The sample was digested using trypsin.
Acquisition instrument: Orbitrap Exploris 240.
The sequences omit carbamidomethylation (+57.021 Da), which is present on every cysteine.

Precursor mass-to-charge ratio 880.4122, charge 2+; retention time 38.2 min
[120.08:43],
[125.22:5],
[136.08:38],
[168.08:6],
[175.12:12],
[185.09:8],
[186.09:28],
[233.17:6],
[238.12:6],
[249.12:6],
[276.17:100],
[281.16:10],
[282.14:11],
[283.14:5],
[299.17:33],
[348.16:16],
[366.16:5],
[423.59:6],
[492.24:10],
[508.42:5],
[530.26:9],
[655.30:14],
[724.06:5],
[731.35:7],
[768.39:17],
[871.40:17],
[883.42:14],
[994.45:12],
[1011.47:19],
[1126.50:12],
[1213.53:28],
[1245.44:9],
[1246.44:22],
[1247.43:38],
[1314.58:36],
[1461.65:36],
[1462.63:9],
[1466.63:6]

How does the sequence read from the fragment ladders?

Given a precursor m/z of 880.4122 and a charge of 2+, the neutral mass equals 1758.810 Da.

y series (read from the C-terminus; start 19.018, water plus a proton):
y1 175.12: +156.10 = R
y2 276.17: +101.05 = T
y4 492.24: +216.07 = a gap that could be D + T, or E + S
y5 655.30: +163.06 = Y
y6 768.39: +113.09 = L/I
y7 883.42: +115.03 = D
y8 1011.47: +128.05 = Q
y9 1126.50: +115.03 = D
y10 1213.53: +87.03 = S
y11 1314.58: +101.05 = T
y12 1461.65: +147.07 = F
What is left from the last y ion to MH+: 298.17 = a stretch of undetermined residues

Start at 1.007 (a proton) and follow the b series from the N-terminus:
b2 186.09: +185.08 = a gap that could be A + N, or G + Q
b3 299.17: +113.08 = L/I

Sequence with mass gaps: <gap 185.08>LFTSDQDLY<gap 216.07>TR. L is written for L/I.

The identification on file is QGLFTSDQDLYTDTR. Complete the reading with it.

QG weighs 185.080, for the gap of 185.08.
TD weighs 216.075, for the gap of 216.07.
Peptide mass: 1758.806 Da (calculated).

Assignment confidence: 0.99
Annotation:
276.17	y2+
120.08	imm(F)
136.08	imm(Y)
1314.58	y11+
1461.65	y12+
299.17	b3+
1213.53	y10+
186.09	b2+
1011.47	y8+
768.39	y6+
871.40	parent-H2O++
883.42	y7+
655.30	y5+
175.12	y1+
994.45	y8-NH3+
1126.50	y9+
282.14	b3-NH3+
281.16	b3-H2O+
492.24	y4+
530.26	b5-NH3+
168.08	b2-H2O+
249.12	int(FT)